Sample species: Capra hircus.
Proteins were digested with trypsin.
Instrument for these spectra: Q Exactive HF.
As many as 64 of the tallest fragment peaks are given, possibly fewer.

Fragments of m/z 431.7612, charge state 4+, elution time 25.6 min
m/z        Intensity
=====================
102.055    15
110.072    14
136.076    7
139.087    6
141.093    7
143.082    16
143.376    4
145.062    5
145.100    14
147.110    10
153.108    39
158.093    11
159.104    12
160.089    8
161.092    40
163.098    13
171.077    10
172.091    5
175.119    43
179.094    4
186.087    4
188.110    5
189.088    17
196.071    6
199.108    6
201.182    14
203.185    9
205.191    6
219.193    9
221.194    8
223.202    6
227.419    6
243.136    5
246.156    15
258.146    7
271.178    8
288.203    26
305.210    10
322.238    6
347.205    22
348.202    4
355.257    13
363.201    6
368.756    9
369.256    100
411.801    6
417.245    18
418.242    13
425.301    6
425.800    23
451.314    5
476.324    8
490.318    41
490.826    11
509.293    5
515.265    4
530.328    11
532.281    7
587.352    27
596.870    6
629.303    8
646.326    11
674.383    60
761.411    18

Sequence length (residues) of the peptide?
Residue count: 10.

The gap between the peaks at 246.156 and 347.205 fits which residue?
Observed 101.049, residue mass 101.048, matched to threonine (T).

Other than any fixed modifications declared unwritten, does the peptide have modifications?
Affirmative: an iTRAQ 8-plex tag on the N-terminus and an iTRAQ 8-plex tag on K1.

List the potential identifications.
(itraq8)-K(itraq8)IEVNNATAR
Reliability: 99%
Alternative assignments: none

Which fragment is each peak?
369.256: b1^2+
175.119: y1
490.318: b3^2+
425.800: b2^2+
347.205: y3
246.156: y2
102.055: E immonium
418.242: y4
158.093: y1-17
646.326: y6
305.210: cleaved tag
629.303: y6-17
532.281: y5
596.870: b5^2+
515.265: y5-17

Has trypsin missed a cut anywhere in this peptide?
Missed cleavage count: 1; located after K1.

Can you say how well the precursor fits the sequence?
Computed m/z 431.7623, giving -2.6 ppm error.